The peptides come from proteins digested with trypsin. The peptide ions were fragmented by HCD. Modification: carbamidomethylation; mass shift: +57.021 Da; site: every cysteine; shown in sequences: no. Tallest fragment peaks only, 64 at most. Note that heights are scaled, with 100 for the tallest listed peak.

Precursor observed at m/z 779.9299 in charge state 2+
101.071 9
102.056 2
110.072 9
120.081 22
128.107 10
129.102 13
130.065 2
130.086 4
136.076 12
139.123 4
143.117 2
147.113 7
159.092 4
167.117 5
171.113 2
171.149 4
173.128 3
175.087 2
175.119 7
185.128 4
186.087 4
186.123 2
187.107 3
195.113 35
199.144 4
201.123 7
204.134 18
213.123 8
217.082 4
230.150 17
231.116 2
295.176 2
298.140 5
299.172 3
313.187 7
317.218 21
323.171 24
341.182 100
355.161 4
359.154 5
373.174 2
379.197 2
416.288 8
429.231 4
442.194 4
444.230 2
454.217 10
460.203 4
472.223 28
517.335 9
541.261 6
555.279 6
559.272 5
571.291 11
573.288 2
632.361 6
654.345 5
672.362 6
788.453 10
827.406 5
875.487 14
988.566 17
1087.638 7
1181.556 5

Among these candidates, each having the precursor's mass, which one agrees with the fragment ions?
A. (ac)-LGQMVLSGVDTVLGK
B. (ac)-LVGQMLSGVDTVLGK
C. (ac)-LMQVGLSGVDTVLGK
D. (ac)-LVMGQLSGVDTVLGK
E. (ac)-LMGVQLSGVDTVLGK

A, that is, (ac)-LGQMVLSGVDTVLGK. b and y ions with a match: 14 for A, 10 for B, 10 for C, 10 for D and 10 for E.

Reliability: almost certain, 99%
Annotation:
101.07: immonium Q
128.11: a1+
129.10: y1-H2O+
130.09: y1-NH3+
143.12: internal LG-CO
147.11: y1+
171.11: internal LG
173.13: internal LS-CO
185.13: a2+
186.09: internal GQ
186.12: y2-H2O+
187.11: y2-NH3+
195.11: b2-H2O+
201.12: internal LS
204.13: y2+
213.12: b2+
217.08: internal DT
231.12: internal MV
313.19: a3+
317.22: y3+
323.17: b3-H2O+
341.18: b3+
359.15: internal SGVD
373.17: internal GVDT
416.29: y4+
444.23: a4+
454.22: b4-H2O+
472.22: b4+
517.34: y5+
571.29: b5+
632.36: y6+
788.45: y8+
875.49: y9+
988.57: y10+
1087.64: y11+